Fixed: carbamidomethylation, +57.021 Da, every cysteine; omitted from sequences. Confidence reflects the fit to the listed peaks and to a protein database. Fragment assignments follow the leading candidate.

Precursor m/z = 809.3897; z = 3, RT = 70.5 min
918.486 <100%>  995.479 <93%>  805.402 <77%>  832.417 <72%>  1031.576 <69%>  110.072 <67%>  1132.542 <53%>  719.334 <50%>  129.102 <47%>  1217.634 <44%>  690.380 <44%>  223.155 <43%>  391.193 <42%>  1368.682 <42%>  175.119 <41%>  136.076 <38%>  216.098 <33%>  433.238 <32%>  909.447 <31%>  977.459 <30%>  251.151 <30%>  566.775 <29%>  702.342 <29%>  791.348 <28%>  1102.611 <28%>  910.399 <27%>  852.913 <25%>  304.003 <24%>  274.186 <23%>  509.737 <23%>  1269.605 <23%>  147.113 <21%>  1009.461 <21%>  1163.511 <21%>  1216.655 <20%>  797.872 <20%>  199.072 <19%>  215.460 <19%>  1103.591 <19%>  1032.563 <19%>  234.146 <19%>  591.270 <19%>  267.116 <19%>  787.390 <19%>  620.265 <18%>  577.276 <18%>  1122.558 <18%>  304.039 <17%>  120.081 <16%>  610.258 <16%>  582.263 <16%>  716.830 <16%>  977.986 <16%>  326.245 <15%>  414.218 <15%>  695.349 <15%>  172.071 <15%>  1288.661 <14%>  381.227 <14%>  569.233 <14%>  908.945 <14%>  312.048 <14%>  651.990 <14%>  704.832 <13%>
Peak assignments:
y1	175.119
y3	391.193
y5	620.265
y6	719.334
y7	832.417
y8	995.479
y9	1132.542
y9²⁺	566.775
y15²⁺	908.945
b6	610.258
b10²⁺	509.737
b11²⁺	591.270
b14²⁺	797.872
y8-H2O	977.459
b11-H2O	1163.511
b11-H2O²⁺	582.263
a2	129.102
int YLHY	577.276
H immonium	110.072
Y immonium	136.076
Best hit: VGNDSHLGTHYLHYIVNDSER
Est. probability: 99%
Mods: none
Mass error: +2.5 ppm
Cleavages seen: 10 of 20
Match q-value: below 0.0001

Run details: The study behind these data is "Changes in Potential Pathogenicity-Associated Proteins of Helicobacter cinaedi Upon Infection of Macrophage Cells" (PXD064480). The sample material stems from Helicobacter cinaedi CCUG 18818 = ATCC BAA-847. The sample: strain: ATCC BAA-847. Enzyme: trypsin. Tandem mass spectra were obtained on Q Exactive HF.